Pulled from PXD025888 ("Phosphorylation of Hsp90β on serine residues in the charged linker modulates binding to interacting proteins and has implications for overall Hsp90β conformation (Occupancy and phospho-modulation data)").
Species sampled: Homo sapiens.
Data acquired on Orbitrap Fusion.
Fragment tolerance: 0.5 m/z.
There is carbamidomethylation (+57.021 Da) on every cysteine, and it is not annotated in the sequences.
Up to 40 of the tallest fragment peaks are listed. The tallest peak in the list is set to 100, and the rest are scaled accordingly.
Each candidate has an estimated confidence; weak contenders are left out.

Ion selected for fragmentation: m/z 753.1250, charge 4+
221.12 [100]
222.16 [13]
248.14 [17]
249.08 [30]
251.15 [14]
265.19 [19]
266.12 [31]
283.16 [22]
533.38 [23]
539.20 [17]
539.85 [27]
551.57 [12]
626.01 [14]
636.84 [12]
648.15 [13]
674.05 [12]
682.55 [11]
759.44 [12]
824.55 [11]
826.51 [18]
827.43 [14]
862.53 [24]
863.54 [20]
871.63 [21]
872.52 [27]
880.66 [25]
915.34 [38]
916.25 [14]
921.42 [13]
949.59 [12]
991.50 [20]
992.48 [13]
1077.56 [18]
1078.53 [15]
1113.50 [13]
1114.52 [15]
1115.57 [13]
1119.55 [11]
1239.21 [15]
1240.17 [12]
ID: TFEEK(+8.01)DIELHLESSSHQETLDHIQK(+8.01)
Reliability: confident
Precursor mass error: +0.4 ppm
Intensity explained: 61%
Cleavages seen: 10 of 24
Protein match: DBIRD complex subunit ZNF326 (ZNF326, Q5BKZ1)
Location: 321-345
Precursor neutral mass: 3008.471 Da
Stretches of unproven order: T1-F2, E3-L9, S13-H16, T19-D21, H22-I23, Q24-K25
Annotated peaks:
a2	221.12
y23-H2O 3+	915.34
y2-NH3	266.12
b2	249.08
y15 2+	880.66
y7	862.53
y4	533.38
y2	283.16
y15-H2O 2+ or b7	871.63
y8	991.50
y2-H2O	265.19
b21 3+	826.51
b21 2+	1239.21
b10 2+	626.01
y23 3+	921.42
y8 13C	992.48
b9	1113.50
y13 2+	759.44
y9	1119.55
b11 2+	682.55